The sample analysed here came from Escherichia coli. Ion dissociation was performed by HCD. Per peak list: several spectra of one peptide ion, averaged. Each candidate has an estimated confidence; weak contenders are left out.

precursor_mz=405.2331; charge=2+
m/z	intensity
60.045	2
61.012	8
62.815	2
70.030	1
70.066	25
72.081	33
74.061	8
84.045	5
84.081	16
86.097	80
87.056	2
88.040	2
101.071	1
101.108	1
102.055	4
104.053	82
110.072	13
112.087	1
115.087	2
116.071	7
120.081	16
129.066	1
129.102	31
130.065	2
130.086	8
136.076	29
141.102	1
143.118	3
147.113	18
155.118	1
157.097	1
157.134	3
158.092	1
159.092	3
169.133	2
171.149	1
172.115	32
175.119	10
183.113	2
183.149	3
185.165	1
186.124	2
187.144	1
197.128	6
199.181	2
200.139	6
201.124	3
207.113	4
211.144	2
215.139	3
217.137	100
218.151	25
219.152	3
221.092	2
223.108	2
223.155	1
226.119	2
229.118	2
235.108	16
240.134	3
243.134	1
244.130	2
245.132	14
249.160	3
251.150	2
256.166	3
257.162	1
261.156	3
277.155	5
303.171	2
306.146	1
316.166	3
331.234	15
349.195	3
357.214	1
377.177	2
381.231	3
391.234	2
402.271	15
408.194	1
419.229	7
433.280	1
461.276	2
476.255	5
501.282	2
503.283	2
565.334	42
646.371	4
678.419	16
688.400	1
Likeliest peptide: MLYALAK, probability 0.99
Explained intensity: 67%
Backbone bonds with an ion: 6 of 6
Organism: Escherichia coli
Annotated peaks: 84.08: Imm-K-17, 86.10: Imm-L/I, 101.11: Imm-K, 104.05: Imm-M, 129.10: y1-18, 130.09: y1-17, 136.08: Imm-Y, 147.11: y1, 200.14: y2-18, 201.12: y2-17, 207.11: int YA-28, 217.14: a2, 218.15: y2, 219.15: y2 13C, 235.11: int YA, 245.13: b2, 249.16: int LY-28, 256.17: int ALA, 277.16: int LY, 331.23: y3, 402.27: y4, 408.19: b3, 419.23: int YALA, 461.28: int LYAL, 565.33: y5, 678.42: y6